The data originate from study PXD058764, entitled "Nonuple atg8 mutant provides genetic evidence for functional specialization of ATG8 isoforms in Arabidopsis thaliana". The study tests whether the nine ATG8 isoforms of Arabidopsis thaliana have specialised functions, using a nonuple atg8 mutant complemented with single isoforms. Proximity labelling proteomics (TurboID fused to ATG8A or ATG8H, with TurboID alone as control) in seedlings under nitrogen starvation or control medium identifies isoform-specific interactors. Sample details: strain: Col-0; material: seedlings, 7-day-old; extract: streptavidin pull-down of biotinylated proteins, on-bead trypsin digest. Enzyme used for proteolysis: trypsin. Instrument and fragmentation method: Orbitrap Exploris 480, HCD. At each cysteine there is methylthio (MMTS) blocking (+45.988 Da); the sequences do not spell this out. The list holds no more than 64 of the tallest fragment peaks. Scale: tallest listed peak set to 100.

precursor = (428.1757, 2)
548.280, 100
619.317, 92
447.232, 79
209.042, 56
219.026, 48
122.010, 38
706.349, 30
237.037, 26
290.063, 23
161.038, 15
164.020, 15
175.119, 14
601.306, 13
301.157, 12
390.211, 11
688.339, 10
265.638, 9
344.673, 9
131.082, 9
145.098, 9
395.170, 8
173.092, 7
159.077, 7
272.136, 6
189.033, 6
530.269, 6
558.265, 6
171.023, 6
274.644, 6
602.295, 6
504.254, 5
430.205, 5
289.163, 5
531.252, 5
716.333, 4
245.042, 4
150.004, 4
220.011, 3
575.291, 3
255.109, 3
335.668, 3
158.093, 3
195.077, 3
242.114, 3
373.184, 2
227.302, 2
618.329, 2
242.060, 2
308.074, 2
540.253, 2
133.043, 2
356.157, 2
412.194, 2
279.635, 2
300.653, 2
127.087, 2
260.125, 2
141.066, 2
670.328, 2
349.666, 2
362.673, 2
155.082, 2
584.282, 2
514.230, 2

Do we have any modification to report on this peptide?
No, there is none to report.

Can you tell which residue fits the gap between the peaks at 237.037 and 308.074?
Between the peaks lies a gap of 71.037, matching alanine (A), for which the residue mass is 71.037.

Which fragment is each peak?
175.119 = y1, 289.163 = y2, 390.211 = y3, 447.232 = y4, 548.280 = y5, 274.644 = y5^2, 619.317 = y6, 706.349 = y7, 237.037 = b2, 308.074 = b3, 158.093 = y1-NH3, 272.136 = y2-NH3, 373.184 = y3-NH3, 430.205 = y4-NH3, 530.269 = y5-H2O, 531.252 = y5-NH3, 265.638 = y5-H2O^2, 601.306 = y6-H2O, 602.295 = y6-NH3, 301.157 = y6-H2O^2, 688.339 = y7-H2O, 344.673 = y7-H2O^2, 219.026 = b2-H2O, 290.063 = b3-H2O, 122.010 = a1, 209.042 = a2, 131.082 = SA-CO internal, 141.066 = SA-H2O internal, 145.098 = AT-CO internal, 155.082 = AT-H2O internal, 159.077 = SA internal, 173.092 = AT internal, 242.114 = SAT-H2O internal, 260.125 = SAT internal

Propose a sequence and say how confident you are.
{"CSATGTNR": "99%"}

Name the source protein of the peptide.
Protease 1 (P15636, Achromobacter lyticus), residues 421 to 428.